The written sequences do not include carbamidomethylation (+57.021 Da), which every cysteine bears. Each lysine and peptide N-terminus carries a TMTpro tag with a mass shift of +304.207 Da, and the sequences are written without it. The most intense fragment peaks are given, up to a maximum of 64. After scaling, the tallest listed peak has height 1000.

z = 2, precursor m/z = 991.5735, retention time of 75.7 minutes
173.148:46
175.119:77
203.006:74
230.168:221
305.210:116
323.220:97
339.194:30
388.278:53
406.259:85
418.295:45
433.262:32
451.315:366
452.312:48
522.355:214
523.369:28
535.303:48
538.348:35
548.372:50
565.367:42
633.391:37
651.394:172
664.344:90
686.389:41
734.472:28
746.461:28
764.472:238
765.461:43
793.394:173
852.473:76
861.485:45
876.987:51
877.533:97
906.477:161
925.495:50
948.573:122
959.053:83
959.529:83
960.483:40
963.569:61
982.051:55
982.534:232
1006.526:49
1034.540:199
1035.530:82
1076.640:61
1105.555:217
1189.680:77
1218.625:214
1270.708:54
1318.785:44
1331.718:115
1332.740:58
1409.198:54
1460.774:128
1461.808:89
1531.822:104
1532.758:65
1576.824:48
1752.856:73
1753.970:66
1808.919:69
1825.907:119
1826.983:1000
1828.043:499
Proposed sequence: TEEELQAILEAK (confidence 90%)
Modifications: only the fixed ones | Elemental formula: C75[13C]14H150N16[15N]4O29 | Calculated mass: 1981.1229 Da | Precursor error: +4.8 ppm | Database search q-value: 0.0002 | Precursor neutral mass: 1981.132 Da
Assignments:
451.315,y_1
522.355,y_2
651.394,y_3
764.472,y_4
1318.785,y_9
406.259,b_1
535.303,b_2
664.344,b_3
793.394,b_4
906.477,b_5
1034.540,b_6
1105.555,b_7
1331.718,b_9
1460.774,b_10
1531.822,b_11
633.391,y_3-H2O
746.461,y_4-H2O

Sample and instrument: Species listed for the study: Homo sapiens and Bos taurus. Sample details: strain: Expi293; material: cell line tryptic peptides; treatment: Tris quench. Protein digestion was performed with trypsin. Precursors were fragmented using HCD; instrument: Orbitrap Ascend.